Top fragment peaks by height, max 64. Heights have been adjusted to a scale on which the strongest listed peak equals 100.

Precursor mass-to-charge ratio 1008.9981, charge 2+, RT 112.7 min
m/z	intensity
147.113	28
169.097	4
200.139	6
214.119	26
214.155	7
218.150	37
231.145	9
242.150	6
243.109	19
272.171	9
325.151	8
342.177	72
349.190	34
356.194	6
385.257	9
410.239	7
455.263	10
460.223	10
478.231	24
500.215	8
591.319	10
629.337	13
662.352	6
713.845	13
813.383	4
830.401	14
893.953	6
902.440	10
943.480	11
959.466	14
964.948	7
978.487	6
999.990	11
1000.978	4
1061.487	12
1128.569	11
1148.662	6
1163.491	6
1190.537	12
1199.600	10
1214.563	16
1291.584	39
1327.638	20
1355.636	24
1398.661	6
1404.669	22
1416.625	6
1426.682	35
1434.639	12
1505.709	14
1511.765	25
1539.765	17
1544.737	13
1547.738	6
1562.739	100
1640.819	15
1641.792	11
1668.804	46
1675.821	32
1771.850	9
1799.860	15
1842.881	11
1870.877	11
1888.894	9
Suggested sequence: VNQIGTLTETFEAIEMAK and a sodium ion in place of a proton (+21.982 Da), position not fixed by the fragments
Posterior probability: 0.90
Alternatives: none in contention
Taxon: Streptococcus mutans; Precursor neutral mass: 2015.982 Da
Assignments: 147.113 is y1 | 200.139 is y2-18 | 214.119 is b2 | 214.155 is int QI-28 | 218.150 is y2 | 242.150 is int QI | 243.109 is int NQ | 325.151 is b3-17 | 342.177 is b3 | 349.190 is y3 | 356.194 is int NQI | 455.263 is b4 | 460.223 is y4-18 | 478.231 is y4 | 591.319 is y5 | 662.352 is y6 | 813.383 is y7 | 902.440 is y16^2 | 959.466 is y17^2 | 999.990 is p-18^2 | 1061.487 is y9 | 1190.537 is y10 | 1291.584 is y11 | 1355.636 is b12 | 1404.669 is y12 | 1426.682 is b13 | 1505.709 is y13 | 1511.765 is a14 | 1539.765 is b14 | 1544.737 is y14-18 | 1562.739 is y14 | 1640.819 is a15 | 1668.804 is b15 | 1675.821 is y15 | 1771.850 is a16 | 1799.860 is b16 | 1842.881 is a17 | 1870.877 is b17

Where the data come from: Biological source: Streptococcus mutans serotype C. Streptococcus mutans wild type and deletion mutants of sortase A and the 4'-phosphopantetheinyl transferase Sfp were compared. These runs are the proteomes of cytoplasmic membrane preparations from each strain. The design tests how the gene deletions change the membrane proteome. Sample conditions: material: cytoplasmic membrane; medium: Terleckyj defined medium; genotype: srtA deletion. Proteolytic enzyme: trypsin. Note that the instrument was Q Exactive HF.